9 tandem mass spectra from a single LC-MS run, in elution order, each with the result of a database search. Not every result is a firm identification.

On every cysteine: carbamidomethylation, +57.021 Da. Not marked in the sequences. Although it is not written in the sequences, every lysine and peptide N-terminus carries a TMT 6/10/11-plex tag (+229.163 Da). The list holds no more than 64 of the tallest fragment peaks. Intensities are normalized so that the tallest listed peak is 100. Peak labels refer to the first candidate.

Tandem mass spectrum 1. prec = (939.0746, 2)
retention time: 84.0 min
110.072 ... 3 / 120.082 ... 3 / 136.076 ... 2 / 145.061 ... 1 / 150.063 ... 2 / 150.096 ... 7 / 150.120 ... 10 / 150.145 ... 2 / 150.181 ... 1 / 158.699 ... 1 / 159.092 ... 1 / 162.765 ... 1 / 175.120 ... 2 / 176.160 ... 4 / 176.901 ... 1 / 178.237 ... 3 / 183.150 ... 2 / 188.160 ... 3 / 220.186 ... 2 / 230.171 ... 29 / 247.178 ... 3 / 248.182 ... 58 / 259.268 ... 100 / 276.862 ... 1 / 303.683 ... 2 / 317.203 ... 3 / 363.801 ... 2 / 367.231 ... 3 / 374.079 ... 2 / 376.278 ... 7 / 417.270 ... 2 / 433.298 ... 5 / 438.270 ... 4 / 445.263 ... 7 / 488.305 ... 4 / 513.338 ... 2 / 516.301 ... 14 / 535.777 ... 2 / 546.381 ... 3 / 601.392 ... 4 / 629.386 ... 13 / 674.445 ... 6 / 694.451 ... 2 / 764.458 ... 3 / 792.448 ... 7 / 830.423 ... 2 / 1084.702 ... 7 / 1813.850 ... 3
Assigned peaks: Y immonium (136.08) | whole tag (230.17) | b1 (317.20) | y1 (376.28) | a2 (417.27) | y2 (433.30) | b2 (445.26) | a3 (488.31) | b3 (516.30) | y3 (546.38) | a4 (601.39) | b4 (629.39) | y5 (674.45) | a5 (764.46) | b5 (792.45) | y9 (1084.70)
Putative peptide: SQALYPLSLGALGK at M+1 - 0.99

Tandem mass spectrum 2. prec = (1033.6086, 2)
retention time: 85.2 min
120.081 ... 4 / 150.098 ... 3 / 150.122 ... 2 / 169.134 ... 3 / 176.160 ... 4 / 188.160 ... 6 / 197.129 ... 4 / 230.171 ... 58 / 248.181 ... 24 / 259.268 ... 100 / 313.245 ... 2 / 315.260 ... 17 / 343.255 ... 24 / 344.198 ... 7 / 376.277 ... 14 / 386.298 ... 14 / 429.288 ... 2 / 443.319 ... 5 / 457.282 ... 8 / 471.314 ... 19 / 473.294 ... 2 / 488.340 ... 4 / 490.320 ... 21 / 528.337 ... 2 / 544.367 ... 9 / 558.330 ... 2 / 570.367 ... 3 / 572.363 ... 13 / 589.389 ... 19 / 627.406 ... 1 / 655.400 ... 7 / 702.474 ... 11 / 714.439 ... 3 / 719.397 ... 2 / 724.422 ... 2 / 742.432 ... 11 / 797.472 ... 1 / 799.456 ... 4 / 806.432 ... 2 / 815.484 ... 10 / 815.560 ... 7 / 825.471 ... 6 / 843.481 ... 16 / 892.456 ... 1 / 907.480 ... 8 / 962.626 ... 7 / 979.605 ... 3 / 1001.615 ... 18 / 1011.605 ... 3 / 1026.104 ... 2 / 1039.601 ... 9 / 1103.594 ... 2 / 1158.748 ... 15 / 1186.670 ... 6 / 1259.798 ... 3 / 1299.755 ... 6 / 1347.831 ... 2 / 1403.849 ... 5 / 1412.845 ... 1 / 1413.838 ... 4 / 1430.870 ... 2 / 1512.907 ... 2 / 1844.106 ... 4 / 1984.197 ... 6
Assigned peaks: F immonium (120.08) | whole tag (230.17) | a1 (315.26) | b1 (343.26) | int PVF (344.20) | y1 (376.28) | a2 (443.32) | int PVFL (457.28) | b2 (471.31) | y2-NH3 (473.29) | y2 (490.32) | a3 (544.37) | int PVFLI (570.37) | b3 (572.36) | y3 (589.39) | b4-CH4SO (655.40) | y4 (702.47) | b4 (719.40) | b5-CH4SO (742.43) | b5 (806.43) | y5 (815.56) | b6-CH4SO (843.48) | b6 (907.48) | y6 (962.63) | b8-CH4SO (1039.60) | b8 (1103.59) | y8 (1158.75) | b9-CH4SO (1186.67) | y9 (1259.80) | b10-CH4SO (1299.76) | b11-CH4SO (1412.85) | b11-CH4SO M+1 (1413.84)
Putative peptide: LQTM(ox)STPVFLIVNK at M+1 - 0.99

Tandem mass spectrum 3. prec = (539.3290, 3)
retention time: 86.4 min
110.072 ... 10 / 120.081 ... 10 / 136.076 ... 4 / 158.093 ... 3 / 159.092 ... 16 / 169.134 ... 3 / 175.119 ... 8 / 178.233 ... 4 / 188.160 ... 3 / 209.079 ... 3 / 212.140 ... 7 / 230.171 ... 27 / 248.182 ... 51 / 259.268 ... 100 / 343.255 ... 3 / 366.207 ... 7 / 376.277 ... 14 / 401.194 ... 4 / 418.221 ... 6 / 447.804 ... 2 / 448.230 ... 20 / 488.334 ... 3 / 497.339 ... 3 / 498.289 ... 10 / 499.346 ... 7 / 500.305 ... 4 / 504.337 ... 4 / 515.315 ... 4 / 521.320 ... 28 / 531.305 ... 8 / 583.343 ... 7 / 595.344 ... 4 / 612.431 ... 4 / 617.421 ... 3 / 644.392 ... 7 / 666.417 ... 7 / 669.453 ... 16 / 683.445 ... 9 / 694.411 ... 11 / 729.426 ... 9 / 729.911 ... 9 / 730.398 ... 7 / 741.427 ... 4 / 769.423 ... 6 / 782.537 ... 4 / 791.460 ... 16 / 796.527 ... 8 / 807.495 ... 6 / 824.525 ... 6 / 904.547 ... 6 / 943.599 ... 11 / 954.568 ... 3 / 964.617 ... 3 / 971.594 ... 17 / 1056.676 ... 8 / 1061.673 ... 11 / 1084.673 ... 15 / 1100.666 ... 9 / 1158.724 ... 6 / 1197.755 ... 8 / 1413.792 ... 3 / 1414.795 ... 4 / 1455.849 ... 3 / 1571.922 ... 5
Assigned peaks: F immonium (120.08) | y1-NH3 (158.09) | W immonium (159.09) | y1 (175.12) | whole tag (230.17) | y3-NH3 (401.19) | y3 (418.22) | b2-NH3 (498.29) | b2 (515.32) | y4 (531.31) | b3-NH3 (595.34) | y5 (644.39) | b4-NH3 (694.41) | y6 (791.46) | a5 (796.53) | b5-NH3 (807.50) | b5 (824.53) | y7 (904.55) | a6 (943.60) | b6-NH3 (954.57) | b6 (971.59) | a7 (1056.68) | b7 (1084.67) | y9 (1100.67) | b8 (1197.76)
Putative peptide: ERPVIFILWGR at M+1 - 0.99

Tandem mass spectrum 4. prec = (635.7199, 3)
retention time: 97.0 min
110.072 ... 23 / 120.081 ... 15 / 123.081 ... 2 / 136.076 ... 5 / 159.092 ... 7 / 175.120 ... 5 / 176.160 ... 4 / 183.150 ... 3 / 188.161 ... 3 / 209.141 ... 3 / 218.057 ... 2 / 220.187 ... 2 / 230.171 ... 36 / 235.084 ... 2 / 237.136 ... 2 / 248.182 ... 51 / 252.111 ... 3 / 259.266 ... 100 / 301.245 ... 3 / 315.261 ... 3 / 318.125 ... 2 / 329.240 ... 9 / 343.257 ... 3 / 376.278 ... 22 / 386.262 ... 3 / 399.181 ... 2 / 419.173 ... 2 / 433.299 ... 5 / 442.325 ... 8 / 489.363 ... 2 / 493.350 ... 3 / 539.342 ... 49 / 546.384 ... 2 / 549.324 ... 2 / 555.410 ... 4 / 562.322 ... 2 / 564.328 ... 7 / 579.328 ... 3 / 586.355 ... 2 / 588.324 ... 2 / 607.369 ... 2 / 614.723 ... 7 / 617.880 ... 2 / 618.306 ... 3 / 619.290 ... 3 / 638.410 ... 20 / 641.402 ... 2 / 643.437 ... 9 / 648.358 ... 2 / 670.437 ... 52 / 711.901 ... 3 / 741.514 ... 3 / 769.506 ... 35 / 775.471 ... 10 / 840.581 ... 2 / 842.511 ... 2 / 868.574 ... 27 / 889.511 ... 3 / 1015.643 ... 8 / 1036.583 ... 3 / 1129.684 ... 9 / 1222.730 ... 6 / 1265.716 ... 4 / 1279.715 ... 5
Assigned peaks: H immonium (110.07) | F immonium (120.08) | Y immonium (136.08) | int HV-CO (209.14) | whole tag (230.17) | int HV (237.14) | int NH (252.11) | a1 (301.25) | b1 (329.24) | y1 (376.28) | int FNH (399.18) | b2 (442.33) | y2 (539.34) | b3 (555.41) | y3 (638.41) | b4 (670.44) | a5 (741.51) | b5 (769.51) | y4 (775.47) | a6 (840.58) | b6 (868.57) | y5 (889.51) | b7 (1015.64) | y6 (1036.58) | b8 (1129.68)
Putative peptide: VILDVVFNHVYK at M+1 - 0.99

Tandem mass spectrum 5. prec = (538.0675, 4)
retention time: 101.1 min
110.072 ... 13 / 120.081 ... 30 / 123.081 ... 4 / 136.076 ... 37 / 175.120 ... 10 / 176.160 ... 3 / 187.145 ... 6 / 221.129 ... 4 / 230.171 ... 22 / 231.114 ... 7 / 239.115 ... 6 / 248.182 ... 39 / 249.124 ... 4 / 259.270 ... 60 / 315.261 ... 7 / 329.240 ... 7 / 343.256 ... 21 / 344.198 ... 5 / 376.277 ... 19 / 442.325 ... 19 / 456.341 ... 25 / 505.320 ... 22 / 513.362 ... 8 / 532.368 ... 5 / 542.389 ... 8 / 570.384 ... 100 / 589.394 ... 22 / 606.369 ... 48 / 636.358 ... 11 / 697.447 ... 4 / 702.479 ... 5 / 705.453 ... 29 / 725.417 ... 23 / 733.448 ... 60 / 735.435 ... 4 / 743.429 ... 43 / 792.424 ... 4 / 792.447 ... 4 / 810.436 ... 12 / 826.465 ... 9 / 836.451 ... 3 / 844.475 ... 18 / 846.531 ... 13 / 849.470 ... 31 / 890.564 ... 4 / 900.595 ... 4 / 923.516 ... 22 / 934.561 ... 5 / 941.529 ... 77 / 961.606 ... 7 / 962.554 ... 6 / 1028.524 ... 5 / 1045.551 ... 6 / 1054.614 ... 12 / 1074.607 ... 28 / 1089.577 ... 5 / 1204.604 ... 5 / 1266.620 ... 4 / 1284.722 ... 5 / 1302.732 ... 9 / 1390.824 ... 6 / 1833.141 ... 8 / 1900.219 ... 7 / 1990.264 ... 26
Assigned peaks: H immonium (110.07) | F immonium (120.08) | Y immonium (136.08) | int FT-CO (221.13) | whole tag (230.17) | int FT-H2O (231.11) | int TH (239.12) | int FT (249.12) | a1 (315.26) | b1 (343.26) | y1 (376.28) | b2 (456.34) | y2 (505.32) | a3 (542.39) | b3 (570.38) | y3 (606.37) | a4 (705.45) | y4-H2O (725.42) | b4 (733.45) | y4 (743.43) | y5-H2O (826.47) | y5 (844.48) | b5 (846.53) | y6-H2O (923.52) | y6 (941.53) | y7 (1054.61) | y9-H2O (1284.72) | y9 (1302.73)
Putative peptide: LLNYLFTLPTHTEK at M+1 - 0.99

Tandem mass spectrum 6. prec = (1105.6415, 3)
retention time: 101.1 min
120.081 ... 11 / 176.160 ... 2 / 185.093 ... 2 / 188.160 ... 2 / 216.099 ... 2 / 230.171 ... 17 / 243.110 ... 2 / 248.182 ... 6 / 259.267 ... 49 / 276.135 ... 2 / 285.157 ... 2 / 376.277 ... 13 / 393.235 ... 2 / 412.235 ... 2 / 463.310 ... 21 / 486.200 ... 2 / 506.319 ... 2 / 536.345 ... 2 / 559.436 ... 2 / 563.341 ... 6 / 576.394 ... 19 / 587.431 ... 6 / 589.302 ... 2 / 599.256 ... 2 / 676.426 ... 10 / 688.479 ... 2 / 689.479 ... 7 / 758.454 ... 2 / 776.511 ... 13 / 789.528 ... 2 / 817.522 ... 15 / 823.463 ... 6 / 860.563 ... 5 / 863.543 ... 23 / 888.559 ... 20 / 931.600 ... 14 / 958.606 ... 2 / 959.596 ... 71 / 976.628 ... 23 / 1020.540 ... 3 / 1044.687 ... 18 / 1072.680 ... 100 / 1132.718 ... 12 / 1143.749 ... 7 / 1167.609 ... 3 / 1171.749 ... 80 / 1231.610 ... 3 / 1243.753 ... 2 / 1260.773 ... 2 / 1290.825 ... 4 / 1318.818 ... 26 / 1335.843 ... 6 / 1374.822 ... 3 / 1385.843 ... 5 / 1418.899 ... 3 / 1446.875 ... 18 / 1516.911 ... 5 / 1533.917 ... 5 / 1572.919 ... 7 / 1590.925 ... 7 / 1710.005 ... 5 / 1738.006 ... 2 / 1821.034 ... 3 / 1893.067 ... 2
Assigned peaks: F immonium (120.08) | int QS (216.10) | whole tag (230.17) | int NQ (243.11) | int FQ (276.14) | int QGV (285.16) | y1 (376.28) | y2 (463.31) | a1 (559.44) | y3 (576.39) | b1 (587.43) | b2 (688.48) | y4 (689.48) | b10-H2O++ (758.45) | y5 (776.51) | a3 (789.53) | b3 (817.52) | a4 (860.56) | y6 (863.54) | b4 (888.56) | a5 (931.60) | b5 (959.60) | y7 (976.63) | a6 (1044.69) | b6 (1072.68) | y9 (1132.72) | a7 (1143.75) | b7 (1171.75) | y10-NH3 (1243.75) | y10 (1260.77) | a8 (1290.83) | b8 (1318.82) | y11 (1374.82) | b9 (1446.88) | b10 (1533.92) | b11-H2O (1572.92) | b11 (1590.93) | a12 (1710.01) | b12 (1738.01) | b13-H2O (1821.03)
Putative peptide: KTEAALVFQSGFTTNQGVLSSILSK at M+1 - 0.99

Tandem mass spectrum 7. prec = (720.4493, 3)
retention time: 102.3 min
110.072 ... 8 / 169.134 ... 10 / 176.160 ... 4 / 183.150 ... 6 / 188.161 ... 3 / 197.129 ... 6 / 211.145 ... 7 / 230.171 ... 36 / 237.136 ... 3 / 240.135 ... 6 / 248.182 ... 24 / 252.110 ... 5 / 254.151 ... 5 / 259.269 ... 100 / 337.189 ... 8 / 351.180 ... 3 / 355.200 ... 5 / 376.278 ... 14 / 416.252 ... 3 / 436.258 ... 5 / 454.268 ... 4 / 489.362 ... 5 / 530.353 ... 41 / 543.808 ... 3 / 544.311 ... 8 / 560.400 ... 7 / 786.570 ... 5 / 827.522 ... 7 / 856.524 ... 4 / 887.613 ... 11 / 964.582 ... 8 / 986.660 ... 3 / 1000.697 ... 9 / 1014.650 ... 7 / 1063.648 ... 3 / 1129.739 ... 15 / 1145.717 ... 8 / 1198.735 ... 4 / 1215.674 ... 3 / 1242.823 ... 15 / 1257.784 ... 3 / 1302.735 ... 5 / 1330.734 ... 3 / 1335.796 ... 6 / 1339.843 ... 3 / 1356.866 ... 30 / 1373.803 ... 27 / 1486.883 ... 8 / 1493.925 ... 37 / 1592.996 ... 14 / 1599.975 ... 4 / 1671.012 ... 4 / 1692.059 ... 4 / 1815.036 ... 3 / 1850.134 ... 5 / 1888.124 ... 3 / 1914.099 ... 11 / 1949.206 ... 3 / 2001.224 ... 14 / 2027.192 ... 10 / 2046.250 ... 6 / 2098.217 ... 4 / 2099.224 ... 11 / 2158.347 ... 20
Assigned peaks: whole tag (230.17) | y1 (376.28) | b1 (416.25) | y2 (489.36) | b2 (544.31) | y3 (560.40) | y5 (786.57) | a4 (986.66) | b4 (1014.65) | y8 (1145.72) | b7 (1373.80) | b8 (1486.88) | b9 (1599.98) | b10 (1671.01)
Putative peptide: WQIKPFDLIALK - 0.85; or none of these - 0.15

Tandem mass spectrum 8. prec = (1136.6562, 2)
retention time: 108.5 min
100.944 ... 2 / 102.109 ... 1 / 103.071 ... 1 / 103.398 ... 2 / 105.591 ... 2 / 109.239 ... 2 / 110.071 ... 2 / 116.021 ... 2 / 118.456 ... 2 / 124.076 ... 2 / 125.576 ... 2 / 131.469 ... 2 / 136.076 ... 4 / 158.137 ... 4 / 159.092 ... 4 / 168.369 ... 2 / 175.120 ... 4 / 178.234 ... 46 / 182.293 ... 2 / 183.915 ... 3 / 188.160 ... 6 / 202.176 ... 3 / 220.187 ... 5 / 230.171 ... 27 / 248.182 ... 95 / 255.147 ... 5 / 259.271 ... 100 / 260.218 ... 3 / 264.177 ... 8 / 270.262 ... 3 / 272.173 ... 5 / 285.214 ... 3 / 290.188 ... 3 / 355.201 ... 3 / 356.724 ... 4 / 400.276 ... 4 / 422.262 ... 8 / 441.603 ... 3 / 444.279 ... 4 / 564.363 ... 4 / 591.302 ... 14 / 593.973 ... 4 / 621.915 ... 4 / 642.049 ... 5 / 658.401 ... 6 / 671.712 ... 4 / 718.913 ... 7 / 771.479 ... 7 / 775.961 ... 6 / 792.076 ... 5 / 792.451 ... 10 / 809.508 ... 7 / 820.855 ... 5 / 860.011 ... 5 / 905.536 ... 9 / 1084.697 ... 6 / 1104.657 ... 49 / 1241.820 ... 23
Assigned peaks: Y immonium (136.08) | y1 (175.12) | whole tag (230.17) | y2-NH3 (255.15) | y2 (272.17) | b3-CH4SO (591.30) | y6 (658.40) | y7 (771.48) | y9 (1241.82)
Putative peptide: M(ox)YDFLDKLISVSLPR at M+1 - 0.45; or none of these - 0.55

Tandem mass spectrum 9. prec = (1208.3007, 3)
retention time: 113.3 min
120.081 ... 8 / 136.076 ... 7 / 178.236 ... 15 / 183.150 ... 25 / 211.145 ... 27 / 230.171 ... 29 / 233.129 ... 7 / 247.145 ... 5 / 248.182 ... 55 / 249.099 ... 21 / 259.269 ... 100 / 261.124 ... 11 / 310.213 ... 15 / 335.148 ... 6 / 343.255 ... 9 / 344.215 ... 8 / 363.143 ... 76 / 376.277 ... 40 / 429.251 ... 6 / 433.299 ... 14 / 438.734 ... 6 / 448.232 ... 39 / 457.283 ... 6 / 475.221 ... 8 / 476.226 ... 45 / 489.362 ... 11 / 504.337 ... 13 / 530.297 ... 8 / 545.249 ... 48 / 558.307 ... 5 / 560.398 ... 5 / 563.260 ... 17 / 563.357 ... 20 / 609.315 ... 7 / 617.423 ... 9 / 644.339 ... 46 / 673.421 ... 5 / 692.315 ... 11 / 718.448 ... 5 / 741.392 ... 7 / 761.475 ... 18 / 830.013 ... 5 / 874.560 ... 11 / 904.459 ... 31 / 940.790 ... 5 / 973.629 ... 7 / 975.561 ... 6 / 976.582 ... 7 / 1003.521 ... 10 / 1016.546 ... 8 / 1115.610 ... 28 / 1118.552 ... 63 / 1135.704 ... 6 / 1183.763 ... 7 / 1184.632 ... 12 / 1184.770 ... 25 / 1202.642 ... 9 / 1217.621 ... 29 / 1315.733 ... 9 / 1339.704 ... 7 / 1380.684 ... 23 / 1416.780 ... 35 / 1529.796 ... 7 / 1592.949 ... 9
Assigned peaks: F immonium (120.08) | Y immonium (136.08) | whole tag (230.17) | int PLV (310.21) | b1 (344.22) | y1 (376.28) | int PLVF (457.28) | int PYVD (475.22) | y2 (489.36) | b2 (530.30) | y3 (560.40) | b3 (644.34) | b4 (741.39) | y5 (761.48) | b5 (904.46) | b6 (1003.52) | b7 (1118.55) | y19++ (1202.64) | b8 (1217.62) | y10 (1339.70) | b9 (1380.68)
Putative peptide: NWNPYVDVYPLVFVFAQNSYDVSNAIK at M+2 - 0.98

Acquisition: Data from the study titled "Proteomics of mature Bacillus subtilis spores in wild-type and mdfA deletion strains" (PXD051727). The specimen is from Bacillus subtilis PY79. Recorded for this sample: strain: PY79; material: mature spores; extract: high pH reversed-phase peptide fraction; fraction: 8. The peptides result from digestion with trypsin. For these measurements the instrument was Orbitrap Fusion.